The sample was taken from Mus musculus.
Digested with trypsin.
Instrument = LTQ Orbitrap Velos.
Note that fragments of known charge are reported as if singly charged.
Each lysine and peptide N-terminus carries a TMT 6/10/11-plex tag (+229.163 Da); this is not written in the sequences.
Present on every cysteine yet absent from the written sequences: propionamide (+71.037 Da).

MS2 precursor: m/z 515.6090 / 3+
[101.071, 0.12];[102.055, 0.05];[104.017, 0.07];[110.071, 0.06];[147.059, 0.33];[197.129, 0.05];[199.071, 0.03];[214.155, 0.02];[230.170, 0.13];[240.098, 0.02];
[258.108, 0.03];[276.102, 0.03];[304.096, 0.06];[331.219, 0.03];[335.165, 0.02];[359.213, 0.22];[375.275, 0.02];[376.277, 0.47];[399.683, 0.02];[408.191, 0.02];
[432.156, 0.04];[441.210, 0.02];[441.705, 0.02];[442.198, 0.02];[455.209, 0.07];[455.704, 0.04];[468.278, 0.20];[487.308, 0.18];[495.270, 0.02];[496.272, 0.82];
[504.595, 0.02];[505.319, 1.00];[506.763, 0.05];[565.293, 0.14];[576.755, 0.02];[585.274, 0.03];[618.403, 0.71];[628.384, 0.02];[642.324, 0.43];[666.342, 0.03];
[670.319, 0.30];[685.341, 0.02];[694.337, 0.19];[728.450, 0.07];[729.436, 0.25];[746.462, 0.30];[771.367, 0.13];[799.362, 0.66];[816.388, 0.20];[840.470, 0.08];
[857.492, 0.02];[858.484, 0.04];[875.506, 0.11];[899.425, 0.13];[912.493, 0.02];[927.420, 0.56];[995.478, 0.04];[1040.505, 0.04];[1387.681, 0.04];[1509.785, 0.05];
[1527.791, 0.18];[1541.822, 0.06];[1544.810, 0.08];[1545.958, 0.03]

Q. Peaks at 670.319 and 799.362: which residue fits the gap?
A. The interval measures 129.043 and matches glutamate (E), residue mass 129.043.

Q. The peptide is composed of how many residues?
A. 8 residues.

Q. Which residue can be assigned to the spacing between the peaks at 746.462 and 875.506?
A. A gap of 129.044 fits glutamate (E), residue mass 129.043.

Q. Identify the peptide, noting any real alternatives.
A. EHCEQLEK [99%]

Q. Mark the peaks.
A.
mz,ion
505.319,y2
496.272,b2
618.403,y3
799.362,b4
927.420,b5
376.277,y1
642.324,a3
670.319,b3
746.462,y4
729.436,y4-NH3
359.213,b1
468.278,a2
487.308,y2-H2O
771.367,a4
230.170,tag ion
899.425,a5
101.071,Imm-Q
875.506,y5
1544.810,prec
728.450,y4-H2O
455.209,b5-H2O^2+
110.071,Imm-H
304.096,int(CE)
102.055,Imm-E
432.156,int(CEQ)
858.484,y5-NH3
455.704,b5-NH3^2+
1040.505,b6
276.102,int(CE-CO)
585.274,b7^2+
331.219,a1
258.108,int(EQ)
240.098,int(EQ-H2O)
857.492,y5-H2O

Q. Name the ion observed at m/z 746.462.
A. m/z 746.462 is identified as y4, representing the last 4 residues (QLEK), charge 1+.

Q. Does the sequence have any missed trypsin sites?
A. There are none.

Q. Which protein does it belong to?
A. Cytochrome b-c1 complex subunit 6, mitochondrial (Uqcrh, P99028), residues 33 to 40.